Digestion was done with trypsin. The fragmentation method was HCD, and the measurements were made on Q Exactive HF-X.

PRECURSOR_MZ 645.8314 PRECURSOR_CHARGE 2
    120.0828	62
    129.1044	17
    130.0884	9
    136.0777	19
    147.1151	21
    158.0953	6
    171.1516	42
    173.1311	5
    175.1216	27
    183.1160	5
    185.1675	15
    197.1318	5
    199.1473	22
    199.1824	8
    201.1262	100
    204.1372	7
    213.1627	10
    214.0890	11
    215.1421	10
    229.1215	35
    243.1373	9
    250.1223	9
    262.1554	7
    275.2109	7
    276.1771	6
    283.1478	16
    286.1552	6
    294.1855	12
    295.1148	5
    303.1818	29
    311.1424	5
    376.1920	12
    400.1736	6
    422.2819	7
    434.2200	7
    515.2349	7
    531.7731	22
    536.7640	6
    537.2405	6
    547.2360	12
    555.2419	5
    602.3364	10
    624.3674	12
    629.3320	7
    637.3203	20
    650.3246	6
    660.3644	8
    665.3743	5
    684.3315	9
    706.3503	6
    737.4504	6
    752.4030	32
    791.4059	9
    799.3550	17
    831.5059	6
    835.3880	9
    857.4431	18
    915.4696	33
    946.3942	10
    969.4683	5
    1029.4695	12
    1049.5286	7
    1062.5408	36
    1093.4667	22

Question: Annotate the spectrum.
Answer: 147.12 [y1 +K]; 275.21 [y2 +K]; 422.28 [y3 +F]; 665.37 [y5 +NE]; 752.40 [y6 +S]; 915.47 [y7 +Y]; 1062.54 [y8 +F]; 531.77 [y8^2]; 229.12 [b2 +DI]; 376.19 [b3 +F]; 129.10 [y1-H2O]; 130.09 [y1-NH3]; 201.13 [a2]; 637.32 [prec-NH3^2]; 276.18 [FK internal]; 283.15 [FY-CO internal]; 311.14 [FY internal]; 120.08 [immonium F]; 136.08 [immonium Y]

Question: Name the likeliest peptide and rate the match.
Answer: DIFYSNEFKK [0.99]
Probable second peptide in the scan: VVFM(+15.99)DSSTDFK [z=2] - 199.15 [b2]; 294.19 [y2]; 684.33 [y6]; 799.36 [y7]; 946.39 [y8]; 1093.47 [y9]